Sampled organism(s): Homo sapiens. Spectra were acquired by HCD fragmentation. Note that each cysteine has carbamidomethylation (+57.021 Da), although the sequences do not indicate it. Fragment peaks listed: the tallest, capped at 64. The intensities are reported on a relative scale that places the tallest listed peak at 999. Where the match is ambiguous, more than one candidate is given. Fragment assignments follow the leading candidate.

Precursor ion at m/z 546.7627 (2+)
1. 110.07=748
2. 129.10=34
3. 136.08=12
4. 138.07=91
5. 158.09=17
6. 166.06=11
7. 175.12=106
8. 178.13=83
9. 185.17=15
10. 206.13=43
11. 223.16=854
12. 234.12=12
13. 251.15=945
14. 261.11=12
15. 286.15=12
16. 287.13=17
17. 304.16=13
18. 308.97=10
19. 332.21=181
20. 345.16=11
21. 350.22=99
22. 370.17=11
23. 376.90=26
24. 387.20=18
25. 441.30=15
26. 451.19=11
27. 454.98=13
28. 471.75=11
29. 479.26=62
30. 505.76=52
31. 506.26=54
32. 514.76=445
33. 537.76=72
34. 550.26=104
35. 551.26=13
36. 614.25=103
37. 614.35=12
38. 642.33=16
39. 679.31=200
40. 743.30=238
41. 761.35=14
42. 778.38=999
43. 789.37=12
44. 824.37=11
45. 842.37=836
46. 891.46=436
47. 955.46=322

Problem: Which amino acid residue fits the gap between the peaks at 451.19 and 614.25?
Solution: The interval measures 163.06 and matches tyrosine (Y), residue mass 163.06.

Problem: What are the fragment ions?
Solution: 175.12 [y1 +R] | 304.16 [y2 +E] | 451.19 [y3 +M[Oxidation]] | 614.25 [y4 +Y] | 743.30 [y5 +E] | 842.37 [y6 +V] | 955.46 [y7 +L] | 251.15 [b2 +HL] | 350.22 [b3 +V] | 479.26 [b4 +E] | 642.33 [b5 +Y] | 789.37 [b6 +M[Oxidation]] | 158.09 [y1-NH3] | 286.15 [y2-H2O] | 287.13 [y2-NH3] | 387.20 [y3-CH4SO] | 550.26 [y4-CH4SO] | 679.31 [y5-CH4SO] | 778.38 [y6-CH4SO] | 824.37 [y6-H2O] | 891.46 [y7-CH4SO] | 332.21 [b3-H2O] | 223.16 [a2] | 514.76 [precursor-CH4SO++] | 537.76 [precursor-H2O++] | 110.07 [imm. H] | 136.08 [imm. Y]

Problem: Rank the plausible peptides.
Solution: HLVEYM[Oxidation]ER
Conf.: 99%
Not ruled out: -

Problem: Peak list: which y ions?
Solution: y1, y2, y3, y4, y5, y6 and y7.

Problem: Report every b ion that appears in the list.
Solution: b2, b3, b4, b5 and b6.